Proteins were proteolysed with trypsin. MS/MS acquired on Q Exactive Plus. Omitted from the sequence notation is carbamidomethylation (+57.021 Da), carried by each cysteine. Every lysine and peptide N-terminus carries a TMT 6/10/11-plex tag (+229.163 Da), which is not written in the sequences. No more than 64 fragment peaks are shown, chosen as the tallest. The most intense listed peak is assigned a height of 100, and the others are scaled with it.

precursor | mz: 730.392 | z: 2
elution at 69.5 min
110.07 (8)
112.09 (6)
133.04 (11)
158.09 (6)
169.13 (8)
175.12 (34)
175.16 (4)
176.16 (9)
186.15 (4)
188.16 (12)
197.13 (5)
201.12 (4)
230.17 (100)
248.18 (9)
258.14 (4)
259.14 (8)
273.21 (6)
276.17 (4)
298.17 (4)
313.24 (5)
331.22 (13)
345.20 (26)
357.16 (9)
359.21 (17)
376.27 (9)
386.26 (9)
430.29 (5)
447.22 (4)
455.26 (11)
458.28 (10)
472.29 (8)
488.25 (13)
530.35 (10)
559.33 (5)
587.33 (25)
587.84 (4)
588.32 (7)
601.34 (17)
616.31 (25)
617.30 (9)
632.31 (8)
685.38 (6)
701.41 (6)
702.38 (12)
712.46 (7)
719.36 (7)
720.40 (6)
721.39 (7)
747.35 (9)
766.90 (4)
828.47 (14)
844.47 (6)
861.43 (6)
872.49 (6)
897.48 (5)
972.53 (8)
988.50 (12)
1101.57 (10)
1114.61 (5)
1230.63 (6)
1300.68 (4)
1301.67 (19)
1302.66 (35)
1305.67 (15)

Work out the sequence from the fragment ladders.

The precursor is at m/z 730.392, its charge is 2+, and its neutral mass is 1458.769 Da.

From a start of water plus a proton (19.018), the y ions read from the C-terminal end:
y1 175.12: +156.10 = R
y2 276.17: +101.05 = T
y4 472.29: +196.12 = possibly P + V (order not shown)
y5 632.31: +160.02 = C(+57.02)
y7 844.47: +212.16 = possibly L/I + V (order not shown)
y8 972.53: +128.06 = Q
y9 1101.57: +129.04 = E
Remainder from the last y ion to MH+: 358.21 = E with the terminal +229.16

Reading from the N-terminal end, the b series starts at a proton (1.007):
b1 359.21: +358.20 = E with the terminal +229.16
b2 488.25: +129.04 = E
b3 616.31: +128.06 = Q
b5 828.47: +212.16 = possibly L/I + V (order not shown)
b6 988.50: +160.03 = C(+57.02)

These singly charged ions give only part of the sequence: EEQ<gap 212.16>C<gap 196.12>TR.

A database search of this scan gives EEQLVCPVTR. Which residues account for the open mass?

LV accounts for the 212.16 gap (calc. 212.152).
PV accounts for the 196.12 gap (calc. 196.121).
The peptide's calculated mass is 1458.770 Da.

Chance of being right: 99%
Fragment annotation: 112.09 (immonium R-NH3), 133.04 (immonium C(cam)), 158.09 (y1-NH3), 175.12 (y1), 230.17 (whole tag), 259.14 (y2-NH3), 276.17 (y2), 298.17 (int(PVT)), 331.22 (a1), 357.16 (int(VCP)), 359.21 (b1), 455.26 (y4-NH3), 472.29 (y4), 488.25 (b2), 588.32 (a3), 616.31 (b3), 632.31 (y5), 721.39 (precursor-H2O(2+)), 828.47 (b5), 844.47 (y7), 972.53 (y8), 988.50 (b6), 1101.57 (y9)